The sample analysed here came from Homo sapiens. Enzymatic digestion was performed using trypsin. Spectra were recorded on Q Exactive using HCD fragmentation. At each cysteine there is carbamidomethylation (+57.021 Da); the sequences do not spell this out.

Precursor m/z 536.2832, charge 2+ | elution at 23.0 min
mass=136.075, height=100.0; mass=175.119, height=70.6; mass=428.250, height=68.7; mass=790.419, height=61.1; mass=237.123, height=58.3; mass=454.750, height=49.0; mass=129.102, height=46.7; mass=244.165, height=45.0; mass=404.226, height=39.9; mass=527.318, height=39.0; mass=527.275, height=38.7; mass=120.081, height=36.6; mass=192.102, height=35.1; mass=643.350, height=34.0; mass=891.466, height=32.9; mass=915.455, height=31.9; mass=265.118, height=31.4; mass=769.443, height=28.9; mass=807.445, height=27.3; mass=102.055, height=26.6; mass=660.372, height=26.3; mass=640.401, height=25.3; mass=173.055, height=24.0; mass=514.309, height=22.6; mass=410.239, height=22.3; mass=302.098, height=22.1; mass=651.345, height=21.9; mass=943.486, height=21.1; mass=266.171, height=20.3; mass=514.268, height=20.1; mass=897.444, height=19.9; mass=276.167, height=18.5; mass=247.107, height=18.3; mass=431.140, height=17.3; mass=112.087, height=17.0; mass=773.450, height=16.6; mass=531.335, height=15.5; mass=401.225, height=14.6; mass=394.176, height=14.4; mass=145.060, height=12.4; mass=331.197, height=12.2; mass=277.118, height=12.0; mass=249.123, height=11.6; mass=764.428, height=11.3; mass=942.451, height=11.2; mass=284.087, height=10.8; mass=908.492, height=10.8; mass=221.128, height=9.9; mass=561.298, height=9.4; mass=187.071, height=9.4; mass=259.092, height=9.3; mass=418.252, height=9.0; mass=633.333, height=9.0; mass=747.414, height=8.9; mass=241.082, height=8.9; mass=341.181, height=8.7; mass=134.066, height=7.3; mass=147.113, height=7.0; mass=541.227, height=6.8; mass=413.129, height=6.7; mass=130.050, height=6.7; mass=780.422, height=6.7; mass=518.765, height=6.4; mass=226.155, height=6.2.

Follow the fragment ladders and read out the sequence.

The precursor has m/z 536.2832 and charge 2+, which gives a neutral mass of 1070.552 Da.

Start at 19.018 (water plus a proton) and follow the y series from the C-terminus:
y1 175.119: +156.101 = R
y3 418.252: +243.133 = a gap that may be D + K, or R + S (this step gives no order)
y4 531.335: +113.083 = L/I
y5 660.372: +129.037 = E
y6 807.445: +147.073 = F
y7 908.492: +101.047 = T
Remaining mass between the last y ion and MH+: 163.07 = Y

In the b series, reading runs from the N-terminus and begins at a proton (1.007):
b2 265.118: +264.111 = a gap that may be T + Y (this step gives no order)
b4 541.227: +276.109 = a gap that may be E + F (this step gives no order)
b? 897.444: +356.217 = an unassigned stretch
What is left from the last b ion to MH+ less water: 156.10 = R

These singly charged ions give only part of the sequence: YTFEL[243.133 Da]R. Each L may be isoleucine.

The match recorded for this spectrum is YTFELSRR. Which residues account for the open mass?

- SR: calculated 243.133, observed 243.133
Whole peptide: calculated 1070.551 Da, measured 1070.552.

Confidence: very strong, 99%
Marked peaks:
102.055 → immonium E
112.087 → immonium R-NH3
120.081 → immonium F
136.075 → immonium Y
175.119 → y1
221.128 → TF-CO internal
237.123 → a2
247.107 → b2-H2O
249.123 → TF internal
265.118 → b2
266.171 → y4²⁺
277.118 → FE internal
394.176 → b3-H2O
401.225 → y3-NH3
404.226 → y6²⁺
418.252 → y3
454.750 → y7²⁺
514.309 → y4-NH3
527.275 → precursor-H2O²⁺
531.335 → y4
541.227 → b4
643.350 → y5-NH3
660.372 → y5
790.419 → y6-NH3
807.445 → y6
891.466 → y7-NH3
897.444 → b7
908.492 → y7
Apparently also in the isolation window: DGEEIVPSPK (2+), giving y1 147.113, b2 173.055, y2 244.165, b3 302.098, y3 331.197, y4 428.250, b4 431.140, y5 527.318, y6 640.401, y7 769.443